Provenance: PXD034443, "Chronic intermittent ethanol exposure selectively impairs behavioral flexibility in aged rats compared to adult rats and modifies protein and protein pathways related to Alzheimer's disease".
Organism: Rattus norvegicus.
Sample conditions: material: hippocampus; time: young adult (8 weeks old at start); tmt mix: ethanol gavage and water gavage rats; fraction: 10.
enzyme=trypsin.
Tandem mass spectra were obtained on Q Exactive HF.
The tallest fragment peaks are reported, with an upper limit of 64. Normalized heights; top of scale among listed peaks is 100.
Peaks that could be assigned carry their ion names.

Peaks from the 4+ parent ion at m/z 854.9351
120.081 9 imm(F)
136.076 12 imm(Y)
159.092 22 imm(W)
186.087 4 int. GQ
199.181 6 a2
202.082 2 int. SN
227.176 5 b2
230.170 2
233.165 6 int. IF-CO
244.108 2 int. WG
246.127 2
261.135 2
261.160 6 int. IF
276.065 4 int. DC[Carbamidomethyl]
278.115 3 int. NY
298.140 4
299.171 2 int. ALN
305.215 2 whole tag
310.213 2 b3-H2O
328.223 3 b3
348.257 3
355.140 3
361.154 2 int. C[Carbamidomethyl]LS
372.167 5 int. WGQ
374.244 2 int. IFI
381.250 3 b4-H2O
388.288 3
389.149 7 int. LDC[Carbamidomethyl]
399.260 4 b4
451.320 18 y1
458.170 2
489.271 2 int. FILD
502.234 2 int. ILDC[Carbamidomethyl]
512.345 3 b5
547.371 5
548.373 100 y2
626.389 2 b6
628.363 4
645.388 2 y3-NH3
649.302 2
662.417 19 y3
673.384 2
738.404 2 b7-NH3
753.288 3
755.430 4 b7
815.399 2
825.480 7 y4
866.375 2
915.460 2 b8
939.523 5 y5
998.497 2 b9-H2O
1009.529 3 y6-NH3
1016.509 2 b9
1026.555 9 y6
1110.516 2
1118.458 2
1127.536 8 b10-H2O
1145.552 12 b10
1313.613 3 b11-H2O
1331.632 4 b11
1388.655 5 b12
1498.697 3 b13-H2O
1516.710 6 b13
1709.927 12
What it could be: {"LLTALNEC[Carbamidomethyl]TEWGQIFILDC[Carbamidomethyl]LSNYNPK[TMTpro]": 0.99}
Chemical formula: C147[13C]7H239N35[15N]2O46S2
Calculated mass: 3415.7117 Da
Intensity explained: 86%
Bond coverage: 18 of 25
Precursor neutral mass: 3415.711 Da
Residues whose order the peaks leave open: I14-L20